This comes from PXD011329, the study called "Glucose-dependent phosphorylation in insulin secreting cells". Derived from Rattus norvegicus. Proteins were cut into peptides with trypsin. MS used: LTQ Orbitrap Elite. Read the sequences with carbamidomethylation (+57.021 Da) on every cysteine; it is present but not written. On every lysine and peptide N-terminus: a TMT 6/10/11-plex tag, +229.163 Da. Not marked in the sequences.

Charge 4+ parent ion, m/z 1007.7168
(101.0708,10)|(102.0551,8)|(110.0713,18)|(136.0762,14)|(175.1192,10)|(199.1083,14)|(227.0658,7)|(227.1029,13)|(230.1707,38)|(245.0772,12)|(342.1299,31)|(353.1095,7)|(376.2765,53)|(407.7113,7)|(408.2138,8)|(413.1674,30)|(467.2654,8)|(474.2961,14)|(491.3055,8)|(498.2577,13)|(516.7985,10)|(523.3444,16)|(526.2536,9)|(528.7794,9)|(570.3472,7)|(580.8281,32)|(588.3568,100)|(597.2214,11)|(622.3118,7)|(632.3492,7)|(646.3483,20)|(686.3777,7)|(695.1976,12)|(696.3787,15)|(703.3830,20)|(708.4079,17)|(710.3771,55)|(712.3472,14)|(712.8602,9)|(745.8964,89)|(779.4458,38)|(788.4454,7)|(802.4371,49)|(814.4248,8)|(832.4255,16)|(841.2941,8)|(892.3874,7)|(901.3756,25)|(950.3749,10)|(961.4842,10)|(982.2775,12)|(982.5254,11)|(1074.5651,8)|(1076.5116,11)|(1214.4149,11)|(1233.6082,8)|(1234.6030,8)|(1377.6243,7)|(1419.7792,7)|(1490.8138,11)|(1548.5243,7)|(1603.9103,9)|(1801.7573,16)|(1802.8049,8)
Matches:
1. MLPHAPGVQMQAIPEDAIPEES[Phospho]GDEDEEDPDK | 99%
Modified residues: phosphorylation on S22
Elemental formula: C162[13C]8H266N39[15N]2O65PS2
Calculated mass: 4026.8158 Da
Bonds covered: 16 of 31
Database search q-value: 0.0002
Protein: Histone deacetylase 1 (Hdac1, Q4QQW4)
Species: Rattus norvegicus
Assigned peaks: 101.0708 = imm. Q, 102.0551 = imm. E, 110.0713 = imm. H, 199.1083 = internal PE-CO, 227.0658 = internal ED-H2O, 227.1029 = internal PE, 230.1707 = intact tag, 245.0772 = internal ED, 342.1299 = internal PED, 376.2765 = y1, 407.7113 = y5-H2O++, 413.1674 = internal PEDA, 467.2654 = b7++, 474.2961 = b2, 491.3055 = y2, 516.7985 = b8++, 526.2536 = internal PEDAI, 570.3472 = y3-H2O, 580.8281 = b9++, 588.3568 = y3, 646.3483 = b10++, 695.1976 = internal PEES[Phospho]GD, 703.3830 = y4, 708.4079 = b4, 710.3771 = b11++, 745.8964 = b12++, 779.4458 = b5, 802.4371 = b13++, 814.4248 = y5-H2O, 832.4255 = y5, 901.3756 = y14-H3PO4++, 950.3749 = y14++, 1801.7573 = y14-H3PO4